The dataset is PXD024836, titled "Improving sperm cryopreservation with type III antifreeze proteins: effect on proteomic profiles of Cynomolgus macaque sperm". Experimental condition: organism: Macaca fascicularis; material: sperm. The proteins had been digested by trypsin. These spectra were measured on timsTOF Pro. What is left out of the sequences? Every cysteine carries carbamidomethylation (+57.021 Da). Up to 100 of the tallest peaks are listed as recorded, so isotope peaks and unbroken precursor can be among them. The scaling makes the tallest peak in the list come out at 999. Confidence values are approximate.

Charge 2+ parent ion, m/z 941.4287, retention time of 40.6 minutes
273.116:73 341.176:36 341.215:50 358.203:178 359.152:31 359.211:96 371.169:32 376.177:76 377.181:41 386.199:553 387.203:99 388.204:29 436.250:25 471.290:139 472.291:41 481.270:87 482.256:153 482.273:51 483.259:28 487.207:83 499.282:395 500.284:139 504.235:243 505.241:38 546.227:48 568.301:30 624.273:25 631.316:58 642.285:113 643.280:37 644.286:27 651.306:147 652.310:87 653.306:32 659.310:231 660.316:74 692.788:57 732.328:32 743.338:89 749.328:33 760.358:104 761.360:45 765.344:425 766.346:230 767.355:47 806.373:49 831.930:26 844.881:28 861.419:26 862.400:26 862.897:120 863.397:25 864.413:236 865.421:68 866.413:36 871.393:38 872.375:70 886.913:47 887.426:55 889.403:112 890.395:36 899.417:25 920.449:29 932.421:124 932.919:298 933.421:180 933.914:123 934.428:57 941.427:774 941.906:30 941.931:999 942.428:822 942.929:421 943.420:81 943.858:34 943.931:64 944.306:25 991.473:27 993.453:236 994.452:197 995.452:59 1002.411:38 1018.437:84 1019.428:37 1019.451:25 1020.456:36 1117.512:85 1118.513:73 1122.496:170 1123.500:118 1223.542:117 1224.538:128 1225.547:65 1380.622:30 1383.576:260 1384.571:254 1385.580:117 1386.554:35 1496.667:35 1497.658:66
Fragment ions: y_3 +NDK 376.177; y_4 +Q 504.235; y_5 +F 651.306; y_6 +N 765.344; y_7 +V 864.413; y_8 +E 993.453; y_9 +E 1122.496; y_10 +T 1223.542; y_11 +C 1383.576; y_12 +L 1496.667; y_14²⁺ +NL 862.400; b_3 +SAN 273.116; b_4 +L 386.199; b_5 +L 499.282; b_6 +C 659.310; b_7 +T 760.358; b_8 +E 889.403; b_9 +E 1018.437; b_10 +V 1117.512; y_3-NH3 359.152; y_4-NH3 487.207; b_5-H2O 481.270; b_5-NH3 482.256; b_6-NH3 642.285; b_7-NH3 743.338; b_8-H2O 871.393; b_8-NH3 872.375; a_4 358.203; a_5 471.290; a_6 631.316; p-H2O²⁺ 932.421; p-NH3²⁺ 932.919; p²⁺ 941.427; int. NLL 341.215; int. LLC 387.203; y_3 isotope 377.181; int. LLC isotope 388.204; a_5 isotope 472.291; b_5-H2O isotope 482.273; b_5-NH3 isotope 483.259; b_5 isotope 500.284; y_4 isotope 505.241; y_5 isotope 652.310; b_6 isotope 660.316; b_7 isotope 761.360; y_6 isotope 766.346; y_6 2nd isotope 767.355; y_7 isotope 865.421; p-NH3²⁺ isotope 933.421; p-NH3²⁺ 2nd isotope 933.914; p²⁺ isotope 941.931; p²⁺ 2nd isotope 942.428; p²⁺ 3rd isotope 942.929; y_8 isotope 994.452; y_8 2nd isotope 995.452; b_10 isotope 1118.513; y_9 isotope 1123.500; y_10 isotope 1224.538; y_10 2nd isotope 1225.547; y_11 isotope 1384.571; y_11 2nd isotope 1385.580
Proposed peptide: SANLLCTEEVNFQNDK
Confidence: 0.99
Next best: n/a
Modified residues: only the fixed ones
Formula: C78H124N22O30S
Error: -7.8 ppm
Intensity explained: 87%
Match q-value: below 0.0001
Residues whose order the peaks leave open: S1-A2, N14-K16